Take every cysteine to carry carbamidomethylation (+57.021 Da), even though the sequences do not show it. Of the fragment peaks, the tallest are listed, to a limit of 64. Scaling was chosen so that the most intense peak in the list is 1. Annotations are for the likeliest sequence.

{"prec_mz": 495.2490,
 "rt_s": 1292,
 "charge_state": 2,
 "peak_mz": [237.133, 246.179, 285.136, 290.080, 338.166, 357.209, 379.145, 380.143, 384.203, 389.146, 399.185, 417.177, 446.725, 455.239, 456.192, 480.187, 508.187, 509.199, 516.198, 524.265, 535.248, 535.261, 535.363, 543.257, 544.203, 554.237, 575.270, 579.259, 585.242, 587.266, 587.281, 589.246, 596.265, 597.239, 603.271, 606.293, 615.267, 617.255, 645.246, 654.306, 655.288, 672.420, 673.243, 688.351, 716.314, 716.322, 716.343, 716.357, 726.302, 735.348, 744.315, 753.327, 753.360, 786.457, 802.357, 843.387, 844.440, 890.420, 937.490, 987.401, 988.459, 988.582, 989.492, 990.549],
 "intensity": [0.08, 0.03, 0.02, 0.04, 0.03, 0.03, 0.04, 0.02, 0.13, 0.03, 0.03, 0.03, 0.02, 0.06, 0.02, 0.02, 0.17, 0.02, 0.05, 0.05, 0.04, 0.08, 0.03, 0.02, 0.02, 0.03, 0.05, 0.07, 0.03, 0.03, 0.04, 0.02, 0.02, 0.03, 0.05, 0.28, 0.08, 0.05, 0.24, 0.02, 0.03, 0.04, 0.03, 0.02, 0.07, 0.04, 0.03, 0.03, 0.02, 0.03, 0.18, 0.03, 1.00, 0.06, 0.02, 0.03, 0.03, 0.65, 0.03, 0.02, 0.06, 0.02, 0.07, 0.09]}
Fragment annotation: b2 (237.13) | y2 (246.18) | internal HF (285.14) | internal CE (290.08) | y3-H2O (357.21) | internal FAC (379.15) | b3 (384.20) | internal CEV (389.15) | b4 (455.24) | internal FACE (508.19) | internal HFAC (516.20) | y4 (535.25) | y5 (606.29) | b5 (615.27) | a6 (716.31) | b6-H2O (726.30) | y6-H2O (735.35) | b6 (744.32) | y6 (753.36) | b7 (843.39) | y7 (890.42) | parent (989.49)
Proposed sequence: VHFACEVK
Estimated probability: 99%
Formula: C44H68N12O12S | Calculated mass: 988.4800 Da | Precursor error: +3.4 ppm | Cleavages seen: 7 of 7 | Source protein: 3-oxoacyl-[acyl-carrier-protein] synthase 2 (fabF, A0A3M7TBL0) | Organism: Chryseobacterium nematophagum | Precursor neutral mass: 988.483 Da | Order not shown by the fragments: none

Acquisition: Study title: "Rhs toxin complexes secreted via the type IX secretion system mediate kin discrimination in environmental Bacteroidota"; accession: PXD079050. Organism(s): Chryseobacterium nematophagum. Recorded for this sample: material: culture supernatant (secreted proteins); time: overnight culture; extract: TCA precipitation. Proteins were subjected to digestion with trypsin. Spectrometer: timsTOF HT.